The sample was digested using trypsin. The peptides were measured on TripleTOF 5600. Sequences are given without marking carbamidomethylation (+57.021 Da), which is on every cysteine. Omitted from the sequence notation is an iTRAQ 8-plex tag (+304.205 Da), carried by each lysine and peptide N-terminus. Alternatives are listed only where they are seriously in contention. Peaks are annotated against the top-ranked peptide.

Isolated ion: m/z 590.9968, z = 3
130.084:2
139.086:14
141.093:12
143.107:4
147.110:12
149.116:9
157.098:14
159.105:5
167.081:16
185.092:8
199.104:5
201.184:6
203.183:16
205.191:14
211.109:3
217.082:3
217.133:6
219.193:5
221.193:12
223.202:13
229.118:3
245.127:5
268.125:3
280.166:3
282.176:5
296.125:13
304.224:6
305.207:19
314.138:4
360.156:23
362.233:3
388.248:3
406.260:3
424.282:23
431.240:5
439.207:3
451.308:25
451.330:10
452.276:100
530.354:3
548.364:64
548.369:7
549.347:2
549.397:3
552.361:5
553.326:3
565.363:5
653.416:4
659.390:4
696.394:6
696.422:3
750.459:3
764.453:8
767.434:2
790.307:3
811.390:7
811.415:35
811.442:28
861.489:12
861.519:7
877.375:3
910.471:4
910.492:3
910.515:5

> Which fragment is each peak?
[(451.308, "y1 +K"), (548.369, "y2 +P"), (764.453, "y4 +SE"), (861.489, "y5 +P"), (452.276, "b1 +F"), (696.394, "b3 +PF"), (811.442, "b4 +D"), (910.492, "b5 +V"), (530.354, "y2-H2O"), (659.390, "y3-H2O"), (424.282, "a1"), (360.156, "PFD internal")]

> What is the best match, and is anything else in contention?
FPFDVPSEPK, probability 99%

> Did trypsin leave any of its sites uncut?
There are none.

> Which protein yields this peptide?
Titin (TTN, A0ABI8A553), residues 21230 to 21239.

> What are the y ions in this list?
y1, y2, y4 and y5.